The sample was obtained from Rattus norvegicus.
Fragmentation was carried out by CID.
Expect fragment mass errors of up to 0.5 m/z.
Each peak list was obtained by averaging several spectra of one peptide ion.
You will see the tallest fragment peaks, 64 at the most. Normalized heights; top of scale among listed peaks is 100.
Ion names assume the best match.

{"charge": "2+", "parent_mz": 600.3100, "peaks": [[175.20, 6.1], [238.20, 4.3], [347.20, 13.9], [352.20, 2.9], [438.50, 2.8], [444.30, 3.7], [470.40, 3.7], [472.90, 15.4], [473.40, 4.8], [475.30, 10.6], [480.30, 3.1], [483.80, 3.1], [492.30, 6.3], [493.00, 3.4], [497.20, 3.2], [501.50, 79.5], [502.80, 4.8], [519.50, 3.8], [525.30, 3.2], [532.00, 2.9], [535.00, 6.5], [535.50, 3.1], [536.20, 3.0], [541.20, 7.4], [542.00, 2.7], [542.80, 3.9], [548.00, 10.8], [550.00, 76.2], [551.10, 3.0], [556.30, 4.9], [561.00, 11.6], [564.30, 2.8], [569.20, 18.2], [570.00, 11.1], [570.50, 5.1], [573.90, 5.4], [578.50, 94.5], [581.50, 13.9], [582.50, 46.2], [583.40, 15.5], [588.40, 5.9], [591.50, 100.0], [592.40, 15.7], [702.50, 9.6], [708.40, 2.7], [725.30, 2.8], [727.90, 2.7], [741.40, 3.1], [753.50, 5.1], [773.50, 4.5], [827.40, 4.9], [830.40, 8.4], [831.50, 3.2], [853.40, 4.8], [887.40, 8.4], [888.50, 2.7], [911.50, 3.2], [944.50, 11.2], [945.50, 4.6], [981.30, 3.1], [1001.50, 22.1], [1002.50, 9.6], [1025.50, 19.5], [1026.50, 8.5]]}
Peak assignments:
- y1, 175.20
- b3-H2O, 238.20
- y3, 347.20
- b5-H2O, 352.20
- y9++, 444.30
- y10++, 472.90
- y4, 475.30
- b7-H2O, 480.30
- y11++, 501.50
- y12++, 550.00
- y5, 588.40
- parent-H2O++, 591.50
- y6, 702.50
- b9-NH3, 708.40
- b9, 725.30
- y7, 773.50
- y8, 830.40
- y8 isotope, 831.50
- b10, 853.40
- y9, 887.40
- y9 isotope, 888.50
- y10, 944.50
- y10 isotope, 945.50
- y11, 1001.50
- y11 isotope, 1002.50
- b12, 1025.50
- b12 isotope, 1026.50
Leading candidate: TPGGGGANLKGDR - very strong, 99%
Modified residues: none | Calculated monoisotopic mass: 1198.6054 Da | Share of listed intensity explained: 56% | Cleavages seen: 11 of 12 | Source protein: C-type natriuretic peptide (Nppc, P55207)